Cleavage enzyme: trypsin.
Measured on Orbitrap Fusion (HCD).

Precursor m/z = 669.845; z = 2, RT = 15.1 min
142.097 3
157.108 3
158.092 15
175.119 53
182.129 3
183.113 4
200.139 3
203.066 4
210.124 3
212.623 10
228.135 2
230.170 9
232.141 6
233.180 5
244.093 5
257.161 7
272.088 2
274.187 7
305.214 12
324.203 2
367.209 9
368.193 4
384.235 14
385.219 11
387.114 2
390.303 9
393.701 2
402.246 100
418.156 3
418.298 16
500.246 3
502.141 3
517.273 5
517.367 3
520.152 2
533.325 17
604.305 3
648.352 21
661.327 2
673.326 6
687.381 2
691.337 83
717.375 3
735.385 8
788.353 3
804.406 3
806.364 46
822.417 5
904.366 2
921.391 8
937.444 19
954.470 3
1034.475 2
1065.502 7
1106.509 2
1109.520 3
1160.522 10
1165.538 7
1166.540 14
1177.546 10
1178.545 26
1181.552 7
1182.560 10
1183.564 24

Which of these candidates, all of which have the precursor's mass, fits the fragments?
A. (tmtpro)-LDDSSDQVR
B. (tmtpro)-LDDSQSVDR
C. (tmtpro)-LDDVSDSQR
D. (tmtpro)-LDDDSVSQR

A

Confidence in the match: confident
Identified fragments: 402.246 [y3]; 691.337 [y6]; 175.119 [y1]; 806.364 [y7]; 648.352 [b3]; 937.444 [b6]; 533.325 [b2]; 418.298 [b1]; 158.092 [y1-NH3]; 384.235 [y3-H2O]; 305.214 [cleaved tag]; 385.219 [y3-NH3]; 390.303 [a1]; 921.391 [y8]; 735.385 [b4]; 274.187 [y2]; 257.161 [y2-NH3]; 1065.502 [b7]; 673.326 [y6-H2O]; 244.093 [internal DQ]; 517.273 [y4]; 822.417 [b5]; 203.066 [internal DS]; 788.353 [y7-H2O]; 500.246 [y4-NH3]; 418.156 [internal SSDQ]; 717.375 [b4-H2O]; 804.406 [b5-H2O]; 604.305 [y5]; 200.139 [internal QV-CO]; 157.108 [y1-H2O]; 661.327 [prec-NH3++]; 904.366 [y8-NH3]; 228.135 [internal QV]